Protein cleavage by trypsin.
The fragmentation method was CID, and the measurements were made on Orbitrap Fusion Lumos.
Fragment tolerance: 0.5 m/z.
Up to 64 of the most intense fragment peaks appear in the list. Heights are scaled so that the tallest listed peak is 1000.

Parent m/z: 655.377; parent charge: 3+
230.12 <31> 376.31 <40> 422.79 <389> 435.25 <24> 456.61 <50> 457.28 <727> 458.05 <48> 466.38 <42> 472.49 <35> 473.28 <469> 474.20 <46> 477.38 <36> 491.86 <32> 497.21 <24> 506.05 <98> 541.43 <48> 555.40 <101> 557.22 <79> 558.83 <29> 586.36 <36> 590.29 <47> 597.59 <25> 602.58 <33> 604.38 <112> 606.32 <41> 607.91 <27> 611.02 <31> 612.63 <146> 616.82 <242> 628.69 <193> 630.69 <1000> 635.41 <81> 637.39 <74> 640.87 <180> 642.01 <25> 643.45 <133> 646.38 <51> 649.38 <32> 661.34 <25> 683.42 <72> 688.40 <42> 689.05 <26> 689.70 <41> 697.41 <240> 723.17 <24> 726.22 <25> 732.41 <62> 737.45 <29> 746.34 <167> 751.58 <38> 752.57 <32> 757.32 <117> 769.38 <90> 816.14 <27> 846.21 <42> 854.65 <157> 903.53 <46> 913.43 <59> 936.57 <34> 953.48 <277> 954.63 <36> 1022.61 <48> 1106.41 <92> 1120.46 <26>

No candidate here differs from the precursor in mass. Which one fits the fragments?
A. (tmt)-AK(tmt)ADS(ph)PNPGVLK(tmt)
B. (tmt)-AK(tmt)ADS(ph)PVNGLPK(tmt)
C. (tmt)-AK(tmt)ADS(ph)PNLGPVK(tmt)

The answer is (tmt)-AK(tmt)ADS(ph)PVNGLPK(tmt), option B.

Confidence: 0.99
Fragment ions: y1+ +K(tmt) = 376.31; y2+ +P = 473.28; y3+ +L = 586.36; y4+ +G = 643.45; y5+ +N = 757.32; y7+ +PV = 953.48; y7++ = 477.38; y8+ +S(ph) = 1120.46; b4++ = 422.79; b7++ +S(ph)PV = 604.38; b8++ +N = 661.34; y8-H3PO4+ = 1022.61; b5-H3PO4+ = 913.43; b5-H3PO4++ = 457.28; b8-H3PO4++ = 612.63; b9-H3PO4++ = 640.87; b10-H3PO4++ = 697.41; a2+ = 630.69; b6-H3PO4++ or b5++ = 506.05; b10++ or b11-H3PO4++ = 746.34; y2+ isotope = 474.20; y7+ isotope = 954.63